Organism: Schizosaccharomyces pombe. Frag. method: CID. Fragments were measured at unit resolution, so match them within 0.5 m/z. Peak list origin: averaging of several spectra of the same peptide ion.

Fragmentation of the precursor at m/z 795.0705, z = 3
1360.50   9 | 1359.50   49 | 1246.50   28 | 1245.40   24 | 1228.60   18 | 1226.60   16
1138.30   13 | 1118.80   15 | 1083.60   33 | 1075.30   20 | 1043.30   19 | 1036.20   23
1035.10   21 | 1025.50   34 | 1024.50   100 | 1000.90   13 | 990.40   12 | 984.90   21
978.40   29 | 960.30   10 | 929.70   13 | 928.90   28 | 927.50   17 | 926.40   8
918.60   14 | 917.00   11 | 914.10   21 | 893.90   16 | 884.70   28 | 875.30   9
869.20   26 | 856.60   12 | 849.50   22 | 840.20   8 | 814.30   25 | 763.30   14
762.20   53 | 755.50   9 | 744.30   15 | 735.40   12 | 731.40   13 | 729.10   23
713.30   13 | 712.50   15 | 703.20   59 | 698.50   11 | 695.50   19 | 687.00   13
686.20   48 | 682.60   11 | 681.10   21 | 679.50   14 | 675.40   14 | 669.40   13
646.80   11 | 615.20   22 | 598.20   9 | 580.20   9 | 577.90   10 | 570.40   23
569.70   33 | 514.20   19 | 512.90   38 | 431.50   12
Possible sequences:
* LWSFLDSEGPLNPLQASYFAK: near certain
Molecular formula: C113H163N25O32
Calculated monoisotopic mass: 2382.1896 Da
Backbone bonds with an ion: 10 of 20
From protein: Extragenic suppressor of kinetochore protein 1 (ekc1, O74511)
Protein positions: 119-139
Organism: Schizosaccharomyces pombe
Fragment ions: 512.90 = y9++, 569.70 = y10++, 598.20 = y5-NH3, 615.20 = y5, 686.20 = y6, 703.20 = y13++, 729.10 = b13++, 744.30 = b6-H2O, 762.20 = b6, 763.30 = b6 13C, 814.30 = y7, 869.20 = y16++, 927.50 = y8, 960.30 = b8-H2O, 978.40 = b8, 1024.50 = y9, 1025.50 = y9 13C, 1083.60 = b19++, 1138.30 = y10, 1245.40 = b11, 1359.50 = b12, 1360.50 = b12 13C